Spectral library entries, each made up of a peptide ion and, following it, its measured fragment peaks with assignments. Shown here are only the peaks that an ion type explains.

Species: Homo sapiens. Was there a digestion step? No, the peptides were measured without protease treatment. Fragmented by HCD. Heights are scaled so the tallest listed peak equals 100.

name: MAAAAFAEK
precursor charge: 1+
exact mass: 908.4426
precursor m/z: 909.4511
|peak|ProductMz|rel. int.|annotation|
|---:|---:|---:|---:|
|1|129.103|16|y1-H2O|
|2|147.113|25|y1|
|3|203.085|33|b2|
|4|214.119|27|internal AAA|
|5|219.113|23|internal AF|
|6|258.145|35|y2-H2O|
|7|274.122|87|b3|
|8|276.156|34|y2|
|9|285.156|51|internal AAAA|
|10|290.150|32|internal AAF|
|11|317.165|27|a4|
|12|345.160|82|b4|
|13|347.192|70|y3|
|14|361.185|23|internal AAAF|
|15|388.203|26|a5|
|16|416.195|74|b5|
|17|494.261|100|y4|
|18|535.268|25|a6|
|19|563.264|52|b6|
|20|565.299|56|y5|
|21|634.302|20|b7|
|22|636.335|34|y6|
|23|707.370|31|y7|
|24|891.436|14|p-H2O|
Confidence: almost certain

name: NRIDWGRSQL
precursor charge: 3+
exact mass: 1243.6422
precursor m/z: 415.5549
|peak|ProductMz|rel. int.|annotation|
|---:|---:|---:|---:|
|1|132.102|15|y1|
|2|159.092|71|Imm-W|
|3|214.130|6|internal GR|
|4|254.125|29|b2-NH3|
|5|271.151|30|b2|
|6|301.163|6|internal GRS|
|7|384.238|8|b3|
|8|429.222|5|internal GRSQ|
|9|449.736|13|b7 2+|
|10|482.237|10|b4-NH3|
|11|484.246|6|b8-H2O 2+|
|12|486.267|9|y4-NH3|
|13|493.254|15|b8 2+|
|14|499.263|98|b4|
|15|543.287|100|y5-NH3|
|16|557.283|31|b9 2+|
|17|560.316|43|y5|
|18|724.360|5|b6-H2O|
|19|729.368|16|y6-NH3|
|20|746.395|13|y6|
Confidence: almost certain

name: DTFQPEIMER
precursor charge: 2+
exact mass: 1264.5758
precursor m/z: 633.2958
|peak|ProductMz|rel. int.|annotation|
|---:|---:|---:|---:|
|1|120.081|32|Imm-F|
|2|175.120|7|y1|
|3|189.087|8|a2|
|4|199.071|3|b2-H2O|
|5|217.082|8|b2|
|6|227.102|3|internal PE|
|7|276.135|15|internal FQ|
|8|304.161|2|y2|
|9|346.140|14|b3-H2O|
|10|364.151|2|b3|
|11|387.694|4|y6 2+|
|12|435.202|5|y3|
|13|442.720|5|y7-H2O 2+|
|14|548.286|7|y4|
|15|677.333|3|y5|
|16|757.359|3|y6-NH3|
|17|774.381|100|y6|
|18|884.437|3|y7-H2O|
|19|885.408|8|y7-NH3|
|20|902.440|13|y7|
|21|1049.515|7|y8|
Confidence: almost certain